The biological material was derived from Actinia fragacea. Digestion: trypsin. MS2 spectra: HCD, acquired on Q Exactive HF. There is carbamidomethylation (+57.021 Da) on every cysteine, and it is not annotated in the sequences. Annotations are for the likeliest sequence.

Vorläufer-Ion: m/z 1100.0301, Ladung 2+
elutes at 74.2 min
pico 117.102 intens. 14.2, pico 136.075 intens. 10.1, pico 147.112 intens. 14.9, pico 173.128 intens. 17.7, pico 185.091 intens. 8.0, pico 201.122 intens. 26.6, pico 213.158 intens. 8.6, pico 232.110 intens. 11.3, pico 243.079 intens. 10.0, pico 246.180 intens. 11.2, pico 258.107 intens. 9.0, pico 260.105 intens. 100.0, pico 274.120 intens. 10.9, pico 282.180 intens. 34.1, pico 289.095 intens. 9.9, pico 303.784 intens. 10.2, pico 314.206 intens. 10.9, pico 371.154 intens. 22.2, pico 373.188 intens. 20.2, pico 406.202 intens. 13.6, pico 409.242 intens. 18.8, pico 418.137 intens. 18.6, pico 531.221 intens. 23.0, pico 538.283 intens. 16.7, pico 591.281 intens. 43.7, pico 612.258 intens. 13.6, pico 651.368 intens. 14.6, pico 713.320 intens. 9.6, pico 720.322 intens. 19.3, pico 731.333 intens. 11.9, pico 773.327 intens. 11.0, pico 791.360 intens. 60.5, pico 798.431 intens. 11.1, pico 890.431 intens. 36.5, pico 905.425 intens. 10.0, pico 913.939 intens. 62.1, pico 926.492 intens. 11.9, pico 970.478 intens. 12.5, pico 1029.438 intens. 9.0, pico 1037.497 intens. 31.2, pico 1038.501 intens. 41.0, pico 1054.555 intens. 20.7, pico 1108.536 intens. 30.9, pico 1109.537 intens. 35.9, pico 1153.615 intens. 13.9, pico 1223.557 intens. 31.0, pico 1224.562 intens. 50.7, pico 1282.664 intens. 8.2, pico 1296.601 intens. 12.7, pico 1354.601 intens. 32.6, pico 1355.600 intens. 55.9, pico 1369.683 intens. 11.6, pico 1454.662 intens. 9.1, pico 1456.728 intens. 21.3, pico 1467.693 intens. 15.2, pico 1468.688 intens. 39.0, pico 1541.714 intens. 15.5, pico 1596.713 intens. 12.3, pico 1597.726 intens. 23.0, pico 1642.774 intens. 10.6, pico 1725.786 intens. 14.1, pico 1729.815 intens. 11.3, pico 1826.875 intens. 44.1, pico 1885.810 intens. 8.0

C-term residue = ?
It is lysine (K).

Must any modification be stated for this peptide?
No, there is none to report.

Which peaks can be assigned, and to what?
mz,ion
147.112,y1
246.180,y2
409.242,y3
538.283,y4
651.368,y5
798.431,y6
926.492,y7
1054.555,y8
1153.615,y9
1282.664,y10
1369.683,y11
1456.728,y12
1642.774,y14
1729.815,y15
1826.875,y16
913.939,y16 2+
970.478,y17 2+
260.105,b2
373.188,b3
905.425,y16-NH3 2+
232.110,a2
371.154,PSGE internal
136.075,immonium Y

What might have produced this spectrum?
VCLPSGESSEVQQFLEYVK (confidence 99%)

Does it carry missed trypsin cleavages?
Zero missed sites.